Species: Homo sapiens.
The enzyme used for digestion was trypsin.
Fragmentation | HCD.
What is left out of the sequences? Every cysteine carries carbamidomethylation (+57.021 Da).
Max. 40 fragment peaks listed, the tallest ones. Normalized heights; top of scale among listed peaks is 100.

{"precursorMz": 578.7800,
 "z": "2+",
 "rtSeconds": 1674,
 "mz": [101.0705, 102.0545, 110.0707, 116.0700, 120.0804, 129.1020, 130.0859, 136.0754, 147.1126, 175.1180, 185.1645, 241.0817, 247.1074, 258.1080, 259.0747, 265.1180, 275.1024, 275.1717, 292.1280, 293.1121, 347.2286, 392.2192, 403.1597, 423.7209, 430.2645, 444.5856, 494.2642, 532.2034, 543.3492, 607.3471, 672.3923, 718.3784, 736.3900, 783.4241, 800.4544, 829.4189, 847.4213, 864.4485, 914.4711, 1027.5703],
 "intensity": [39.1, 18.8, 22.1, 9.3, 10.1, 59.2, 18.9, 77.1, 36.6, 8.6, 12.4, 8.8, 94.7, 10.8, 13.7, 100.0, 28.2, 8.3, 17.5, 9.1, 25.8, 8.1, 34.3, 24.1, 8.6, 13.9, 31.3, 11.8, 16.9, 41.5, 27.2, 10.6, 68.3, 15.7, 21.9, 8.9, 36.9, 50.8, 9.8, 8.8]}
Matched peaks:
y1+	147.11
y3+	347.23
y4+	494.26
y5+	607.35
y6+	736.39
y7+	864.45
b2+	293.11
y1-H2O+	129.10
y1-NH3+	130.09
y4-CH4SO+	430.26
y5-CH4SO+	543.35
y6-CH4SO+	672.39
y6-H2O+	718.38
y7-CH4SO+	800.45
y7-NH3+	847.42
y7-H2O++	423.72
b2-H2O+	275.10
b3-H2O+	403.16
b4-H2O+	532.20
a1+	102.05
a2+	265.12
internal-QE	258.11
internal-YQ	292.13
Imm-Q	101.07
Imm-Y	136.08
Candidate: EYQELM(ox)SLK, 99%
Modified residues: oxidation on M6; Explained intensity: 77%; Bond coverage: 6 of 8; Precursor neutral mass: 1155.545 Da; Order taken from the database: E1-Y2, S7-L8